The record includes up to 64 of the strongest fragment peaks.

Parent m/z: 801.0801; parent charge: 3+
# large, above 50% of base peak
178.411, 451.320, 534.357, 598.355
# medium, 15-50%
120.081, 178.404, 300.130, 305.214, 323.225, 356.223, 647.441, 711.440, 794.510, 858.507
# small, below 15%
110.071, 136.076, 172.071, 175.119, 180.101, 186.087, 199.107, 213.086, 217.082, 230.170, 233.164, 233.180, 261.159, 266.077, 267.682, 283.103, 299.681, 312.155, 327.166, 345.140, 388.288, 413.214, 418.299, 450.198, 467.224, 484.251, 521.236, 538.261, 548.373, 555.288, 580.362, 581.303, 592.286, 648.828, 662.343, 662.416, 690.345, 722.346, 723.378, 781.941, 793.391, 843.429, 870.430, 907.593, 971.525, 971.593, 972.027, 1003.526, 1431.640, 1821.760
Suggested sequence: NGQLAASVETAGDSELFLM[+15.9949]K[+304.2071]
Match probability: 99%
PTMs: oxidation on M19 and a TMTpro tag on K20 | Theoretical neutral mass: 2400.2167 Da | Share of listed intensity explained: 61% | Protein: Fascin (FSCN1, Q16658) | Protein positions: 360-379 | Observed mass: 2400.218 Da | Order taken from the database: N1-G2, S7-E9, T10-E15
Ion assignments:
120.081 Imm-F
172.071 b2
186.087 int GQ
217.082 int SE
233.164 int LF-CO
261.159 int LF
267.682 y2-CH4SO^2+
283.103 b3-NH3
299.681 y2^2+
300.130 b3
305.214 whole tag
345.140 int TAGD
356.223 y3^2+
413.214 b4
451.320 y1
467.224 b5-NH3
484.251 b5
534.357 y2-CH4SO
538.261 b6-NH3
555.288 b6
598.355 y2
647.441 y3-CH4SO
711.440 y3
723.378 b8-H2O
794.510 y4-CH4SO
858.507 y4
870.430 b9
907.593 y5-CH4SO
971.593 y5

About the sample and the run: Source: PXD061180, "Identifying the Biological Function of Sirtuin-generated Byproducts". Organism(s): Homo sapiens. Sample conditions: strain: HCT116; material: cell lysate; extract: soluble fraction after 48-58 °C heat gradient; multiplexed treatments: water control, O-acetyl-ADP-ribose, ADP-ribose, nicotinamide, NAD, AMP (1 mM each). Proteins were proteolysed with trypsin. Data were collected with HCD fragmentation on Orbitrap Fusion Lumos.